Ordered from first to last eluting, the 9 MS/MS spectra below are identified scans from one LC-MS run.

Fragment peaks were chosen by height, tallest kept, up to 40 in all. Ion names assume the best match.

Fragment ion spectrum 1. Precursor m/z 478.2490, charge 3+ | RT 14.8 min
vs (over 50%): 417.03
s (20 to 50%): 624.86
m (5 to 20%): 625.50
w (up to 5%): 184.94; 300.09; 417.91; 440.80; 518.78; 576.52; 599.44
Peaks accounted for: 417.03 (y10^3) | 624.86 (y10^2)
ID: LAPDYHHPIVDR (0.90)
Formula: C65H97N19O18
Stretches of unproven order: L1-A2, P3-R12

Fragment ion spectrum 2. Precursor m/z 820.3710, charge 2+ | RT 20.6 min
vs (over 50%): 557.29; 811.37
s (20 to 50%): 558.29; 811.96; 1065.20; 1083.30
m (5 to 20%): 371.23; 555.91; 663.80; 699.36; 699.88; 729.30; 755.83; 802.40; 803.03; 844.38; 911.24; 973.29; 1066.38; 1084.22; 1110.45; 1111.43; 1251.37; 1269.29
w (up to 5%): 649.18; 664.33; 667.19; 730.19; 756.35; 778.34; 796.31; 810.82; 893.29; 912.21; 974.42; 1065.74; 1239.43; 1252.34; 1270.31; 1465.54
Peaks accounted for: 371.23 (y3) | 555.91 (y9^2) | 557.29 (y4) | 558.29 (y4 iso1) | 649.18 (b6-H2O) | 663.80 (y11^2) | 667.19 (b6) | 699.36 (y12^2) | 729.30 (y6) | 730.19 (y6 iso1) | 755.83 (y13^2) | 778.34 (b7-H2O) | 796.31 (b7) | 811.37 (prec-H2O^2) | 844.38 (y7) | 893.29 (b8-H2O) | 911.24 (b8) | 912.21 (b8 iso1) | 973.29 (y8) | 974.42 (y8 iso1) | 1083.30 (b10) | 1084.22 (b10 iso1) | 1110.45 (y9) | 1111.43 (y9 iso1) | 1239.43 (y10) | 1251.37 (b11-H2O) | 1252.34 (b11-H2O iso1) | 1465.54 (b13)
ID: EIASEHEDGDWPVR (0.99)
Formula: C70H102N20O26
Stretches of unproven order: G9-D10, P12-V13

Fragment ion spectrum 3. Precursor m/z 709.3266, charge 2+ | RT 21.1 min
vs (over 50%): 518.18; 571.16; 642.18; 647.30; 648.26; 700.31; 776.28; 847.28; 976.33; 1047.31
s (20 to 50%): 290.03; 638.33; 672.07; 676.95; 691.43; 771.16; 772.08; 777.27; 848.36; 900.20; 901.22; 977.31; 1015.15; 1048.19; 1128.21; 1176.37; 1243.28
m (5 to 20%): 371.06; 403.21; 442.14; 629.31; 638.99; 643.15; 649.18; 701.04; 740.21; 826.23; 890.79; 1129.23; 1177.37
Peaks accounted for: 290.03 (y2) | 371.06 (b4) | 403.21 (y3) | 442.14 (b5) | 518.18 (y4) | 571.16 (b6) | 629.31 (y11-H2O^2 or y5-H2O) | 638.33 (y11^2) | 642.18 (b7) | 643.15 (b7 iso1) | 647.30 (y5) | 700.31 (prec-H2O^2) | 701.04 (prec-NH3^2) | 771.16 (b8) | 772.08 (b8 iso1) | 776.28 (y6) | 777.27 (y6 iso1) | 847.28 (y7) | 848.36 (y7 iso1) | 900.20 (b9) | 901.22 (b9 iso1) | 976.33 (y8) | 977.31 (y8 iso1) | 1047.31 (y9) | 1048.19 (y9 iso1) | 1176.37 (y10) | 1177.37 (y10 iso1) | 1243.28 (b12)
ID: AAVEAEAEEDLDR (0.99)
Formula: C57H92N16O26
Stretches of unproven order: none

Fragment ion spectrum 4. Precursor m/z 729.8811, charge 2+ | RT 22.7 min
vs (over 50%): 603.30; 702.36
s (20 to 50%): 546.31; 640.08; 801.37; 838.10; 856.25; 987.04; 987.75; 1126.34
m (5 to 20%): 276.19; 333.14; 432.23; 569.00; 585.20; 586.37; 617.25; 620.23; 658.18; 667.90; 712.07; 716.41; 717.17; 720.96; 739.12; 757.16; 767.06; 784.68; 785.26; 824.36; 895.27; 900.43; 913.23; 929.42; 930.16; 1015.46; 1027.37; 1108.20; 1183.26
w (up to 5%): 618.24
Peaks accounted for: 276.19 (y2) | 333.14 (y3) | 432.23 (y4) | 546.31 (y5) | 585.20 (y6-H2O) | 603.30 (y6) | 640.08 (b7-H2O) | 658.18 (b7) | 702.36 (y7) | 720.96 (prec-H2O^2) | 757.16 (b8) | 801.37 (y8) | 856.25 (b9) | 895.27 (b10-H2O) | 900.43 (y9) | 913.23 (b10) | 1015.46 (y10) | 1027.37 (b11) | 1126.34 (b12)
ID: ASVDADVVVGNVGTR (0.99)
Formula: C60H103N19O23
Stretches of unproven order: A1-A5, T14-R15

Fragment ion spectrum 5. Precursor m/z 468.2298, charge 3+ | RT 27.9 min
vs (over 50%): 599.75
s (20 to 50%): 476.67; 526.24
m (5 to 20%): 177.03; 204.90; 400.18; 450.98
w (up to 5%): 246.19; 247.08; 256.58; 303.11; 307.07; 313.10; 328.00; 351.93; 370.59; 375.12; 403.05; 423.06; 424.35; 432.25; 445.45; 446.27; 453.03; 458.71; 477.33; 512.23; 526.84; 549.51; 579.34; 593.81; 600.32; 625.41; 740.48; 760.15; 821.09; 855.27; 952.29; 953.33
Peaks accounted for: 177.03 (a2) | 204.90 (b2) | 246.19 (y2) | 313.10 (y5^2) | 351.93 (b3) | 375.12 (y3) | 400.18 (y10^3) | 446.27 (b8^2) | 450.98 (b4) | 476.67 (y8^2) | 512.23 (y4) | 526.24 (y9^2) | 599.75 (y10^2) | 740.48 (y6) | 952.29 (y8) | 953.33 (y8 iso1)
ID: GFFVPDDIHEAR (0.99)
Formula: C64H91N17O19
Stretches of unproven order: G1-F2, P5-D6, A11-R12

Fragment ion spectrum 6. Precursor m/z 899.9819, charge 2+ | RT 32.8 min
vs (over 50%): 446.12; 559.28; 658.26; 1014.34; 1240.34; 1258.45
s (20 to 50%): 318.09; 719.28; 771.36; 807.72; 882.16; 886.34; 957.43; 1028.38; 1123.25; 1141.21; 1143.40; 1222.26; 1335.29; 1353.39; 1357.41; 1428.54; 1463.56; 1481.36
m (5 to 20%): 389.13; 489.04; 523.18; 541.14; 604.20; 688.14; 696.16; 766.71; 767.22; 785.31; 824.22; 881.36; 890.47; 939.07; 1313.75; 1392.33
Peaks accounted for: 318.09 (y4) | 389.13 (y5) | 446.12 (y6) | 523.18 (b6-H2O) | 541.14 (b6) | 559.28 (y7) | 658.26 (y8) | 767.22 (b8-H2O) | 771.36 (y9) | 785.31 (b8) | 807.72 (y18^2) | 824.22 (b9-H2O) | 886.34 (y10) | 957.43 (y11) | 1014.34 (y12) | 1028.38 (b11) | 1141.21 (b12) | 1143.40 (y13) | 1240.34 (b13) | 1258.45 (y14) | 1353.39 (b14) | 1357.41 (y15) | 1428.54 (y16) | 1463.56 (b16-H2O)
ID: IASVAVDEGADIVIGAGGGK (0.99)
Formula: C77H131N21O28
Stretches of unproven order: I1-A2, S3-V4, G17-K20

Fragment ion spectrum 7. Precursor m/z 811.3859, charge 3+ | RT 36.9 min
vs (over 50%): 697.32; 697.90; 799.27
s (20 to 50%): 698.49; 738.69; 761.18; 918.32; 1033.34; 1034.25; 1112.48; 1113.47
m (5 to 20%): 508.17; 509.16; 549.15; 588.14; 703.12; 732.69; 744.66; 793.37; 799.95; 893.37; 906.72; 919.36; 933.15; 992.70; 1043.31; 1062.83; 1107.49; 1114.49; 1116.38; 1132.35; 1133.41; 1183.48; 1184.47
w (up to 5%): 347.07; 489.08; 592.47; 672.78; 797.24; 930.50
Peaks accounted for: 347.07 (y3) | 549.15 (y5) | 732.69 (y15^2) | 797.24 (b8) | 799.27 (b17^2) | 893.37 (y9) | 930.50 (y19-H2O^2) | 992.70 (y10 or b21^2) | 1107.49 (y23-H2O^2) | 1116.38 (y23^2)
ID: AEPGTVEIGDEVAATVGESATTGDR (0.90)
Formula: C99H162N28O43
Stretches of unproven order: A1-E2, P3-I8, G9-D10, E11-V16, E18-A20, G23-R25

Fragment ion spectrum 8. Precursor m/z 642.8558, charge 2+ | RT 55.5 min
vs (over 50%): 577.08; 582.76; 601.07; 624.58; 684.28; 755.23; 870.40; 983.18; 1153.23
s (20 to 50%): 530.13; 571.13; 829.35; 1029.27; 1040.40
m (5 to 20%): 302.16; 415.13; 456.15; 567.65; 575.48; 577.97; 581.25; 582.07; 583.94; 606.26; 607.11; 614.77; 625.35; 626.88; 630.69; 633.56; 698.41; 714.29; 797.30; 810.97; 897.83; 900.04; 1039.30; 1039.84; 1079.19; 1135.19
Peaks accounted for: 302.16 (y3) | 415.13 (y4) | 456.15 (b5) | 530.13 (y5) | 571.13 (b6) | 601.07 (y6) | 633.56 (prec-H2O^2) | 684.28 (b7) | 714.29 (y7) | 755.23 (b8) | 829.35 (y8) | 870.40 (b9) | 983.18 (b10) | 1029.27 (y10) | 1040.40 (b11) | 1153.23 (b12)
ID: AALEADLADLGLL (0.99)
Formula: C57H97N13O20
Stretches of unproven order: A1-L3, E4-A5

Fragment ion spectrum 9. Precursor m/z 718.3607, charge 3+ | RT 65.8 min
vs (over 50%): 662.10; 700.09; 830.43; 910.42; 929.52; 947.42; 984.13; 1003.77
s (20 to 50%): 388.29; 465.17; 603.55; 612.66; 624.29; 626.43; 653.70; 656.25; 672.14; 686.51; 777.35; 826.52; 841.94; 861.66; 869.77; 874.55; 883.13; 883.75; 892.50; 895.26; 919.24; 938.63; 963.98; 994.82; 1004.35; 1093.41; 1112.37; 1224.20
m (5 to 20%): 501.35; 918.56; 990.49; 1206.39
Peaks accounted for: 388.29 (y4) | 465.17 (y9^2) | 501.35 (y5) | 612.66 (b11^2) | 662.10 (b12^2) | 777.35 (b14^2) | 830.43 (y8) | 861.66 (y16^2) | 874.55 (b16-H2O^2) | 883.75 (b16^2) | 895.26 (b8) | 910.42 (y17^2) | 919.24 (b17^2) | 929.52 (y9) | 938.63 (b18-H2O^2) | 947.42 (b18^2) | 984.13 (y18^2) | 1003.77 (b19^2)
ID: ADFPYDSVDTLVDDVIAGLK (0.90)
Formula: C97H149N21O34
Stretches of unproven order: A1-D2, Y5-V8, D9-L11

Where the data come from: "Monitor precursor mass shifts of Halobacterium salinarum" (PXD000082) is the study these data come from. The study's record names Halobacterium salinarum and Homo sapiens. Sample details: strain: NRC-1; material: gas vesicle-depleted cell lysate; medium: complex Halobacterium medium with trace metals (CM+). Proteolysis: trypsin. Tandem mass spectra were obtained on LTQ Orbitrap by means of CID fragmentation. Fragment m/z values are accurate only to about 0.5.